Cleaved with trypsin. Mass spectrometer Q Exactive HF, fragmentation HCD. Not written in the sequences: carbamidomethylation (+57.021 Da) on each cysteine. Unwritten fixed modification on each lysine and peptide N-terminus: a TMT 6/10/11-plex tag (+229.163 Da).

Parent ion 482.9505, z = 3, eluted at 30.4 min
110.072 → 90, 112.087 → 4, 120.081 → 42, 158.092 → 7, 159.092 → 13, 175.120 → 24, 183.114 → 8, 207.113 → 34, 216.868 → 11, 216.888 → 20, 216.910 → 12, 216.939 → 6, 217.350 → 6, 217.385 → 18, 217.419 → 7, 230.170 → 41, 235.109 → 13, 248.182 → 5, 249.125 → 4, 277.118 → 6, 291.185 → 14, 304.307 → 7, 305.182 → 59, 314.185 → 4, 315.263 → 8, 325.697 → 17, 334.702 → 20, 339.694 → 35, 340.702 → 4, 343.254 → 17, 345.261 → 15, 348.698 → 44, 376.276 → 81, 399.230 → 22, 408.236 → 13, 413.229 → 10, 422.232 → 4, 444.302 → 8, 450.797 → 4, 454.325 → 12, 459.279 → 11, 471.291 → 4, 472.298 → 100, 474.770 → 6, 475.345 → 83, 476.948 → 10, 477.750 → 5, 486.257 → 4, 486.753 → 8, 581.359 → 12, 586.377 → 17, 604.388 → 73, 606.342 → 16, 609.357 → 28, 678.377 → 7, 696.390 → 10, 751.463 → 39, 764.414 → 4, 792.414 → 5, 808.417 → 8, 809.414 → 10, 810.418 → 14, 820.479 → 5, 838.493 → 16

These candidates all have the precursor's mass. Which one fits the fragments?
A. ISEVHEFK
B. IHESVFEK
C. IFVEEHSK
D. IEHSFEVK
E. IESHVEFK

D fits best. Matched b and y ions: 2 for A, 8 for B, 2 for C, 13 for D and 6 for E.

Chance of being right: 99%
Peak identities:
- y1, 376.28
- y2, 475.35
- y3, 604.39
- y4, 751.46
- y5, 838.49
- b1, 343.25
- b2, 472.30
- b3, 609.36
- b3++, 305.18
- b4, 696.39
- b4++, 348.70
- b5++, 422.23
- b6++, 486.75
- y3-H2O, 586.38
- y5-H2O, 820.48
- b4-H2O, 678.38
- b4-H2O++, 339.69
- b5-H2O++, 413.23
- b6-H2O++, 477.75
- a1, 315.26
- a2, 444.30
- a3, 581.36
- precursor-H2O+++, 476.95
- internal-SF-CO, 207.11
- internal-SF, 235.11
- internal-FE-CO, 249.13
- internal-FE, 277.12
- immonium H, 110.07
- immonium F, 120.08
- intact tag, 230.17